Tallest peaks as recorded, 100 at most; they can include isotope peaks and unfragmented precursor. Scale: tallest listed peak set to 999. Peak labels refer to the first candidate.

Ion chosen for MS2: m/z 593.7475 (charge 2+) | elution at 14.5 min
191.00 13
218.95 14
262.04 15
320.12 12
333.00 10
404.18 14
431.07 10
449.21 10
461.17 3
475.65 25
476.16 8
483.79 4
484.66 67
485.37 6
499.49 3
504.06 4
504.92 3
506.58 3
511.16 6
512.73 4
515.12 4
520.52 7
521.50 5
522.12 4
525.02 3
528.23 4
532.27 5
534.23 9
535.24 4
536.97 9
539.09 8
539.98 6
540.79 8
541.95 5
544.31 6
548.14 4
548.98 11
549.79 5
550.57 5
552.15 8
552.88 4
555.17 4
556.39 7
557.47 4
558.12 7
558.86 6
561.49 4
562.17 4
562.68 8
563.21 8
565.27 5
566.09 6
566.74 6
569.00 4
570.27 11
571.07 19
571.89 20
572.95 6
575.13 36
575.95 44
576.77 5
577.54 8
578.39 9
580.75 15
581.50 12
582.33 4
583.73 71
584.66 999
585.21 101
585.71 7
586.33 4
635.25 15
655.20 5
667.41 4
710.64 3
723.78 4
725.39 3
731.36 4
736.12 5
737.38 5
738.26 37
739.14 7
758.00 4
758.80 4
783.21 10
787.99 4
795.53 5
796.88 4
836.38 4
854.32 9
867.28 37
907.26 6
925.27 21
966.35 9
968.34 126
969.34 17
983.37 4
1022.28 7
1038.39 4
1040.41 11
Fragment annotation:
- y9-H2O 2+, 475.65
- y9 2+, 484.66
- precursor-H2O 2+, 584.66
- y7, 738.26
- y7 13C, 739.14
- y8, 867.28
- b9, 925.27
- y9, 968.34
- y9 13C, 969.34
Candidate peptides:
#1 AFTECCQAADK (prob. 0.99)
Mods: none | Molecular formula: C48H75N13O18S2 | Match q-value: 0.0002 | Measured neutral mass: 1185.480 Da | Cleavage: one end was not made by the enzyme | Order not shown by the fragments: A1-F2, C5-A9, D10-K11

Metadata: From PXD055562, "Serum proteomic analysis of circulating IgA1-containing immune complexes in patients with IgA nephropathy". The sample was sourced from Homo sapiens. Conditions of this sample: material: blood serum; extract: monomeric IgA1 fraction. Digested with trypsin. For these measurements the instrument was LTQ Orbitrap Velos. Low-resolution MS/MS; allow 0.5 m/z on fragment masses.